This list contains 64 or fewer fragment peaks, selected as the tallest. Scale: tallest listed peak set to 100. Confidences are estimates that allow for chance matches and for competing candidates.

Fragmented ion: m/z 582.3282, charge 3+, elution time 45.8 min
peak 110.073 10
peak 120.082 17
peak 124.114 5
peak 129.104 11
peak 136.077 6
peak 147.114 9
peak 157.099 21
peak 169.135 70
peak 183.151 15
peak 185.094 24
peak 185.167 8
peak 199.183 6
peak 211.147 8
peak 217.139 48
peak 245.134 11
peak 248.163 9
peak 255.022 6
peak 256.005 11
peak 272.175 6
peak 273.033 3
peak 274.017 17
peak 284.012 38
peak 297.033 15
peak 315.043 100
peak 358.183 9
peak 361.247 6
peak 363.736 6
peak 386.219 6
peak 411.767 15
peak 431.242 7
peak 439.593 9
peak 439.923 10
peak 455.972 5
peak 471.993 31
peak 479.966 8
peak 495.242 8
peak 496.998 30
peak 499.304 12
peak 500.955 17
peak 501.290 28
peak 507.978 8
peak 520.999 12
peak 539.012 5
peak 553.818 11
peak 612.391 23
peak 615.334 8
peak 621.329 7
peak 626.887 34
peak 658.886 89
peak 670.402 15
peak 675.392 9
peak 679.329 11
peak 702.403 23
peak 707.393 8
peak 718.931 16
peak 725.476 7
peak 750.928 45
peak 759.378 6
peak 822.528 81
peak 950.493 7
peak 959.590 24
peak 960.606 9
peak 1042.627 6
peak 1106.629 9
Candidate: LMPSPIM[Oxidation]HPLILNPR, probability 0.99
Molecular formula: C79H133N21O19S2
Intensity explained: 49%
Backbone bonds with an ion: 11 of 14
Source protein: Transcription factor ETV6 (ETV6, P41212)
Species: Homo sapiens
Residues the ladder does not order: L1-M2, P5-I6, P14-R15
Marked peaks:
| m/z | ion |
|---|---|
| 110.073 | imm(H) |
| 217.139 | a2 |
| 245.134 | b2 |
| 272.175 | y2 |
| 358.183 | PIM[Oxidation] internal |
| 386.219 | y3 |
| 411.767 | y7^2+ |
| 495.242 | PIM[Oxidation]H internal |
| 499.304 | y4 |
| 500.955 | y13^3+ |
| 501.290 | y13^3+ M+1 |
| 553.818 | y9^2+ |
| 612.391 | y5 |
| 626.887 | y11-64^2+ |
| 658.886 | y11^2+ |
| 670.402 | y12-64^2+ |
| 679.329 | PSPIM[Oxidation]H internal |
| 702.403 | y12^2+ |
| 718.931 | y13-64^2+ |
| 725.476 | y6 |
| 750.928 | y13^2+ |
| 822.528 | y7 |
| 959.590 | y8 |
| 1042.627 | y9-64 |
| 1106.629 | y9 |

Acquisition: The sample comes from Homo sapiens. Fragmentation: HCD.